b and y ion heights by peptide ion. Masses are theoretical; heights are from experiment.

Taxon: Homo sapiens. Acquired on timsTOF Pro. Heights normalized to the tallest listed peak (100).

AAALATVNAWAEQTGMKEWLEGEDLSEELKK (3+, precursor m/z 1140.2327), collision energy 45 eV
275.208 74% (y2)
327.203 74% (b4)
499.287 100% (b6)
517.334 46% (y4)
598.356 51% (b7)
712.399 74% (b8)
733.409 20% (y6)
783.436 33% (b9)
852.920 82% (y14++)
916.967 89% (y15++)
969.515 87% (b10)
982.488 63% (y16++)
1090.563 7% (y9)
1147.584 17% (y10)
1225.591 95% (y21++)
1318.631 59% (y22++)
1343.645 66% (b25++)
1411.171 46% (y24++)
1511.229 20% (y26++)

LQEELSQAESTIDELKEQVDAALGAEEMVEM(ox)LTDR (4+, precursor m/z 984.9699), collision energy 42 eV
242.150 27% (b2)
290.146 71% (y2)
371.193 40% (b3)
391.194 37% (y3)
440.216 100% (y7++)
500.235 46% (b4)
504.278 93% (y4)
613.319 52% (b5)
651.313 37% (y5)
698.808 58% (y12++)
755.350 89% (y13++)
780.356 43% (y6)
828.410 36% (b7)
879.424 59% (y7)
899.447 58% (b8)
1010.465 50% (y8)
1028.490 41% (b9)
1086.039 70% (b19++)
1139.507 48% (y9)
1214.590 48% (b22++)
1268.550 27% (y10)
1339.587 57% (y11)
1464.204 31% (b27++)

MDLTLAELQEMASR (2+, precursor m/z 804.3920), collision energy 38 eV
247.075 51% (b2)
262.151 53% (y2)
333.188 54% (y3)
360.159 81% (b3)
461.206 100% (b4)
464.229 57% (y4)
593.271 71% (y5)
645.328 45% (b6)
721.330 45% (y6)
774.370 7% (b7)
834.414 34% (y7)
887.454 33% (b8)
963.456 37% (y8)
1034.494 21% (y9)
1144.555 55% (b10)
1147.578 35% (y10)
1248.625 20% (y11)
1275.596 29% (b11)

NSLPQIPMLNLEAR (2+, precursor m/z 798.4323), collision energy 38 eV
315.166 100% (b3)
412.219 57% (b4)
540.278 73% (b5)
602.326 63% (y5)
653.362 47% (b6)
715.410 18% (y6)
750.414 37% (b7)
943.503 62% (y8)
1056.587 70% (y9)
1281.698 43% (y11)

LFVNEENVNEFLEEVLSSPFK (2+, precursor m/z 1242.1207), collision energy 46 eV
565.298 68% (y5)
603.314 66% (b5)
678.382 100% (y6)
732.356 57% (b6)
846.399 74% (b7)
906.493 32% (y8)
945.468 48% (b8)
1035.536 71% (y9)
1059.510 37% (b9)
1188.553 53% (b10)

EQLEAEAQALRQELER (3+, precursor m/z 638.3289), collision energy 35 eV
258.108 85% (b2)
417.246 54% (y3)
571.817 52% (y9++)
607.336 49% (y10++)
671.857 38% (y11++)
707.376 100% (y12++)
771.897 35% (y13++)
828.439 62% (y14++)
830.448 65% (y6)
1213.665 19% (y10)

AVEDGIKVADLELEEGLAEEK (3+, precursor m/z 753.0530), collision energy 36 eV
388.195 30% (y7++)
415.182 39% (b4)
472.204 25% (b5)
476.235 20% (y4)
556.303 35% (b11++)
585.288 17% (b6)
589.319 25% (y5)
620.825 42% (b12++)
646.341 28% (y6)
713.383 14% (b7)
741.888 39% (b14++)
775.383 100% (y7)
806.409 10% (b15++)
812.451 11% (b8)
904.426 27% (y8)
979.502 39% (y18++)
998.515 39% (b10)
1017.510 20% (y9)
1044.023 34% (y19++)
1111.599 15% (b11)
1146.552 16% (y10)
1240.642 29% (b12)
1353.726 25% (b13)